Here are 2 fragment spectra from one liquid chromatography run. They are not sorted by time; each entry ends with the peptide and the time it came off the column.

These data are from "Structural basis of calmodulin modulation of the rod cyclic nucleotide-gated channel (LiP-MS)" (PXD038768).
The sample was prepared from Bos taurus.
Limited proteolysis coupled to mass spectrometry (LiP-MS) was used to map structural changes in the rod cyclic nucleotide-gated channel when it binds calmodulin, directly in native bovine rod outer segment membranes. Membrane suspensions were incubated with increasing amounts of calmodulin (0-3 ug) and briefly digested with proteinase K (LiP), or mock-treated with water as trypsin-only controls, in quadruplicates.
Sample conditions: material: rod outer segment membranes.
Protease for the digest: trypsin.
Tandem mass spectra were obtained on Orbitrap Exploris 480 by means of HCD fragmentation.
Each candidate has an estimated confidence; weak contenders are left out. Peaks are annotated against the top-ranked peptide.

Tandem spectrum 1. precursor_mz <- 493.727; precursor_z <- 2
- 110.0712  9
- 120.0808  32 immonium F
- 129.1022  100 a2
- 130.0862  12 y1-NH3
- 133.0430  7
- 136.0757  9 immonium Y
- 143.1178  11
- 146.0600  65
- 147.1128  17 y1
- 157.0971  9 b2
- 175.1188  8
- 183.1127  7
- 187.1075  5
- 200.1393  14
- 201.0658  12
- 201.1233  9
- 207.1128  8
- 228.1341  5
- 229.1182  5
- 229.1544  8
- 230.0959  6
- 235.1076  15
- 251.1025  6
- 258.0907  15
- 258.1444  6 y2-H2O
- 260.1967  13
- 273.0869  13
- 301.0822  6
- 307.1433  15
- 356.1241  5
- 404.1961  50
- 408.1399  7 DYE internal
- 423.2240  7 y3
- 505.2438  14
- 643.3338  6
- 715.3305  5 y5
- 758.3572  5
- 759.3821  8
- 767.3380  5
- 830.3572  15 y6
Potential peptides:
1. GVDYEFEK [firm, 98%]
Retention time: 49.4 min

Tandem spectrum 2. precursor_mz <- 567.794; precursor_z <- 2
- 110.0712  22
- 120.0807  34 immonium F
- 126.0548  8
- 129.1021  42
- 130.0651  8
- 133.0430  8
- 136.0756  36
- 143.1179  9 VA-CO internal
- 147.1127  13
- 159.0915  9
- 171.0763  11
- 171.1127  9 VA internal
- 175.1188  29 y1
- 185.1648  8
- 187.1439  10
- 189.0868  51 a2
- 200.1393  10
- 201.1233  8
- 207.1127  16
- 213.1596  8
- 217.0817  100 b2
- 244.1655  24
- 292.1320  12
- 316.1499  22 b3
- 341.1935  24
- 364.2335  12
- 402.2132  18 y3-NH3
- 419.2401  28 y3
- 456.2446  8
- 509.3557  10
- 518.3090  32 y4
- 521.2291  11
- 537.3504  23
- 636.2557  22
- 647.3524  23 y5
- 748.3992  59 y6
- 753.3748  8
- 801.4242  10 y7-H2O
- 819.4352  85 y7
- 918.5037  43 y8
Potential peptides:
1. SEVATEVPFR [firm, 99%]
Retention time: 64.1 min